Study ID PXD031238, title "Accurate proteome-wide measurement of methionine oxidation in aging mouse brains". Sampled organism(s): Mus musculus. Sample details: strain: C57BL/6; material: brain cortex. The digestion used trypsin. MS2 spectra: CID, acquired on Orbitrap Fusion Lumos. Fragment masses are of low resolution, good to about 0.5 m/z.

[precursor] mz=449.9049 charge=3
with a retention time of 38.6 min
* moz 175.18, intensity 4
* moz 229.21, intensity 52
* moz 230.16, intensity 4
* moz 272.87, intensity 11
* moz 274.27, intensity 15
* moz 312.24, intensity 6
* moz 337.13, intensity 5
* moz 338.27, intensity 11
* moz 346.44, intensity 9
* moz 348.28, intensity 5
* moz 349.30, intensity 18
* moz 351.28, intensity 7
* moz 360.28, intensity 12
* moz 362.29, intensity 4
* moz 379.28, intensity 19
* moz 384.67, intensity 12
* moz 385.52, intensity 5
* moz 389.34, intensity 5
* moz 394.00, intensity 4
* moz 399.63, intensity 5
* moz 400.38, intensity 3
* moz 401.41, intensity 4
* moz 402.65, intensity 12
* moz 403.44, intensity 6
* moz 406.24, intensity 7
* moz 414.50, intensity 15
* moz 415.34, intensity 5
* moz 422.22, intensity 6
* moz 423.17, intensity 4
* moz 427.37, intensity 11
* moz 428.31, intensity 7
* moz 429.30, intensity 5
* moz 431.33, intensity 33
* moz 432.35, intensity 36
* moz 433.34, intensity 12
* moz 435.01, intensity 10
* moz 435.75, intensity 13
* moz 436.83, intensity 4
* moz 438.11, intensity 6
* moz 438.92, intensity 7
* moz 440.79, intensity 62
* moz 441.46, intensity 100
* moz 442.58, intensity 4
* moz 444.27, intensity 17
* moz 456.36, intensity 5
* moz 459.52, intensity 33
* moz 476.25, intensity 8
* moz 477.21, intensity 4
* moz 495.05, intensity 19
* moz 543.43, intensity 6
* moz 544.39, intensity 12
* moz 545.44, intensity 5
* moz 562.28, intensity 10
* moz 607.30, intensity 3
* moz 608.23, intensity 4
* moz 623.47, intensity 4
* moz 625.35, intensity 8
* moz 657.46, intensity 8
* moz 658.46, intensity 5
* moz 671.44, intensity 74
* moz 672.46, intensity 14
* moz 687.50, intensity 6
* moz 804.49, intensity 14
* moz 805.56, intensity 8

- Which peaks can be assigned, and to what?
  175.18 (y1), 229.21 (y2-NH3), 272.87 (y5(2+)), 346.44 (y6(2+)), 360.28 (y3), 431.33 (y4), 444.27 (p-H2O(3+)), 459.52 (b7(2+)), 495.05 (b8(2+)), 544.39 (y5), 545.44 (y5 M+1), 657.46 (b5), 804.49 (b6), 805.56 (b6 M+1)

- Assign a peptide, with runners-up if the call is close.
  RLEEEFLANAR [highly likely]

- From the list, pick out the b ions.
  b5, b6, b7 and b8.

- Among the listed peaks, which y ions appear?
  y1, y3, y4, y5 and y6.

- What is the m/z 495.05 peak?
  m/z 495.05 is b8(2+): the first 8 residues (RLEEEFLA), charge 2+.